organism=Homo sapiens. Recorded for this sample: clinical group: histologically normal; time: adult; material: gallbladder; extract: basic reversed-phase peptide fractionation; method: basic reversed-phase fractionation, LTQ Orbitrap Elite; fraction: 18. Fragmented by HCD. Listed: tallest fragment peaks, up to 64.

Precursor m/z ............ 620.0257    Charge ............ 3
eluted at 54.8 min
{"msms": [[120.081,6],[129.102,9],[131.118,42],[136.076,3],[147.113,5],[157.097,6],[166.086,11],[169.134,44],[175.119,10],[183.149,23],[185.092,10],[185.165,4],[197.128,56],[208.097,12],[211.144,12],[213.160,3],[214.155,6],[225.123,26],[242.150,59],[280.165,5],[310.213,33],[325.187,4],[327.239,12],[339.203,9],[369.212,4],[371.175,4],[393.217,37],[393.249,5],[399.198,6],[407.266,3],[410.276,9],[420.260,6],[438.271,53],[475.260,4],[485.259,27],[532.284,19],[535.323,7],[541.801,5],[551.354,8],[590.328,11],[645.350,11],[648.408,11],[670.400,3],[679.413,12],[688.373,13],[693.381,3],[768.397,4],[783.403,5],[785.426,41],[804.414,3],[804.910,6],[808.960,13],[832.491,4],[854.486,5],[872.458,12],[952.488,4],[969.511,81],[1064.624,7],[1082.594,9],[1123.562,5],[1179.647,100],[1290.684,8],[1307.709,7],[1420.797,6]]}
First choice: LQPVLQPLPSPGVGGKRD, probability 99%
PTMs: none | Elemental formula: C83H140N24O24 | Theoretical neutral mass: 1857.0472 Da | Precursor mass error: +4.3 ppm | Cleavages seen: 12 of 17 | Protein match: Collagen alpha-3(VI) chain (COL6A3, P12111) | Residues: 1216-1233 | Protein's organism: Homo sapiens | Neutral mass: 1857.055 Da | Order not shown by the fragments: L1-Q2, G12-V13, G15-D18
Peak annotations:
y12 1179.647
y10 969.511
b2 242.150
int(PV) 197.128
b4 438.271
int(PV-CO) 169.134
y8 785.426
y8++ 393.217
int(PVL) 310.213
y10++ 485.259
b2-NH3 225.123
int(PL-CO) 183.149
y5 532.284
y7 688.373
y16++ 808.960
y9 872.458
int(PL) 211.144
b6 679.413
int(PVLQPL) 648.408
y12++ 590.328
y13-H2O++ 645.350
int(PS) 185.092
b3 339.203
int(GV-CO) 129.102
a4 410.276
y11 1082.594
y13-NH3 1290.684
b5 551.354
y13 1307.709
int(PVLQP) 535.323
int(GV) 157.097
b4-H2O 420.260
y14 1420.797
a2 214.155
y11++ 541.801
int(QPV) 325.187
y8-NH3 768.397
y10-NH3 952.488
int(VL-CO) 185.165
y4 475.260
int(VL) 213.160